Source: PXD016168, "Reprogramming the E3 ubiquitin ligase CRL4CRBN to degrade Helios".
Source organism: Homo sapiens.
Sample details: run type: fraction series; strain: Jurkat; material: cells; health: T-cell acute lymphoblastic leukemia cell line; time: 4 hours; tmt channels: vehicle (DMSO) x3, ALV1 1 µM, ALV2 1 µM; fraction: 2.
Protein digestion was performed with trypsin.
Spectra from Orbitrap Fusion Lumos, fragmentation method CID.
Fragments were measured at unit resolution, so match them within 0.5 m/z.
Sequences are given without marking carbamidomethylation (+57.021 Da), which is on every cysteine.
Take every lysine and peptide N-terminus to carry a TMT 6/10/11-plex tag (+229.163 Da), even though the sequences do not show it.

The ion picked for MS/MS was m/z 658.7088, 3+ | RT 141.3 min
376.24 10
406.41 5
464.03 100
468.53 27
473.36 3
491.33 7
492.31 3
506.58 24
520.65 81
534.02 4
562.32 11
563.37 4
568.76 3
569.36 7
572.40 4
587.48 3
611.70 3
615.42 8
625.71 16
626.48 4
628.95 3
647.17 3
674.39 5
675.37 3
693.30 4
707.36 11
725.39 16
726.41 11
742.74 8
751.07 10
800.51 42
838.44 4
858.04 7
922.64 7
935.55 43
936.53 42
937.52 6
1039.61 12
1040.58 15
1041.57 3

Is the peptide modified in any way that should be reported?
No, none.

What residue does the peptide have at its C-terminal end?
K (lysine).

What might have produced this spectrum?
1) ISPFHDIPIYADK [99%]

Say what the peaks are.
376.24: y1
406.41: b5^2+
464.03: b6^2+
468.53: y6^2+
473.36: y2-18
491.33: y2
492.31: y2 13C
520.65: b7^2+
562.32: y3
563.37: y3 13C
568.76: b8^2+
625.71: b9^2+
674.39: b4
707.36: y4-18 or b10^2+
725.39: y4
838.44: y5
935.55: y6
1039.61: b7